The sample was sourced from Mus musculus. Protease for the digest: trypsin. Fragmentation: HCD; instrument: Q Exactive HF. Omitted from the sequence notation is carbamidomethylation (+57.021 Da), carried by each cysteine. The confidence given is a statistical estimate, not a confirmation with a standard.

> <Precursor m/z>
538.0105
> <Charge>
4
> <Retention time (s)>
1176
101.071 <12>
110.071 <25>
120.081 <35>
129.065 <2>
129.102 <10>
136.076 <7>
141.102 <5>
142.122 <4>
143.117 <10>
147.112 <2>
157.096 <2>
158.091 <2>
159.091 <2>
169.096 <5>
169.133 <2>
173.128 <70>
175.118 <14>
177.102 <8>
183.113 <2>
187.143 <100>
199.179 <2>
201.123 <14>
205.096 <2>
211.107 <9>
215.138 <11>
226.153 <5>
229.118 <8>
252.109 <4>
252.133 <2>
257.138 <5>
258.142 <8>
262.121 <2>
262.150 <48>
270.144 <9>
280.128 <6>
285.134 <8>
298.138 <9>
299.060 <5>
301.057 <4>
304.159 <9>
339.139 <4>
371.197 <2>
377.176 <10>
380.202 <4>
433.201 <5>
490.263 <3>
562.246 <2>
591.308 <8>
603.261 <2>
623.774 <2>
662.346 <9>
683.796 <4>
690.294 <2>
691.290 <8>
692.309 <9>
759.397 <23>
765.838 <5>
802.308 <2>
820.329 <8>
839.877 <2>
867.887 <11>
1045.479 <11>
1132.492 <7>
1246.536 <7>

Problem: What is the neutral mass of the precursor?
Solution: 2148.013 Da = 4 × (m/z − 1.00728).

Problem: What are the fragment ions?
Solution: 175.118 y1 +R; 304.159 y2 +E; 433.201 y3 +E; 562.246 y4 +E; 691.290 y5 +E; 820.329 y6 +E; 1045.479 y8 +PK; 1132.492 y9 +S; 1246.536 y10 +N; 623.774 y10++; 692.309 y11++ +H; 765.838 y12++ +F; 867.887 y14++ +GF; 215.138 b2 +TL; 158.091 y1-NH3; 802.308 y6-H2O; 683.796 y11-NH3++; 187.143 a2; 173.128 LS-CO internal; 177.102 GF-CO internal; 183.113 LS-H2O internal; 201.123 LS internal; 205.096 GF internal; 226.153 PK internal; 252.109 HN internal; 257.138 FH-CO internal; 258.142 KE internal; 285.134 FH internal; 339.139 HNS internal; 110.071 imm H; 120.081 imm F

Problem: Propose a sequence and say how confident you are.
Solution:
#1 TLSLGFFHNSPKEEEEER (confidence 99%)

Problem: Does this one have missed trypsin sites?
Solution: The missed-cleavage count is 1, with no cut after K12.

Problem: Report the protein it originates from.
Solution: NACHT, LRR and PYD domains-containing protein 3 (Nlrp3, Q8R4B8), residues 676 to 693.

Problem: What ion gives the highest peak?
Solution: m/z 187.143 is due to a2, that is, the first 2 residues (TL), charge 1+, minus CO.

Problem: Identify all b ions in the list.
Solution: b2.